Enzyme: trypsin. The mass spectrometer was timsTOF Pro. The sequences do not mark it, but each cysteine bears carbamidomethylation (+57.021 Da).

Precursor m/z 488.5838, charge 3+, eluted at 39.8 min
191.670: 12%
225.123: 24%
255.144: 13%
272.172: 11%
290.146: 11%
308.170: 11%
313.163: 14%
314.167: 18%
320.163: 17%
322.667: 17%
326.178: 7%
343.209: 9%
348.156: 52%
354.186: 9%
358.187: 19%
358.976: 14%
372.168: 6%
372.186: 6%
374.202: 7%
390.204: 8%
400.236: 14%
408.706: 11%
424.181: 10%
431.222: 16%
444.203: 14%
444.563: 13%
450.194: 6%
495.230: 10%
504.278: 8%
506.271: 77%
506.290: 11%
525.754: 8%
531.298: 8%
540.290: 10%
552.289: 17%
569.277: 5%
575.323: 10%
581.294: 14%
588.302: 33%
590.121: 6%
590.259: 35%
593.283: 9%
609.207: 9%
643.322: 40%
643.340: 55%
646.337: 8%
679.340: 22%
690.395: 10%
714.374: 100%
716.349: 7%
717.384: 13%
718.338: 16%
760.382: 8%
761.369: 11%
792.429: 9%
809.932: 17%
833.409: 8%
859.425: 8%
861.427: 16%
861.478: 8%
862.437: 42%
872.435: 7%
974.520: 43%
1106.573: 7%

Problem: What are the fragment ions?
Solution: {"255.144": "y2-NH3", "272.172": "y2", "290.146": "b3", "326.178": "y3-NH3", "343.209": "y3", "348.156": "internal FAE", "372.168": "internal AHY", "390.204": "internal ELF", "431.222": "y7++", "506.271": "y4", "552.289": "y9++", "643.340": "y5", "714.374": "y6", "861.427": "y7", "974.520": "y8"}

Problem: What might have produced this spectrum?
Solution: {"AAFAELFAHYAPR": 0.99}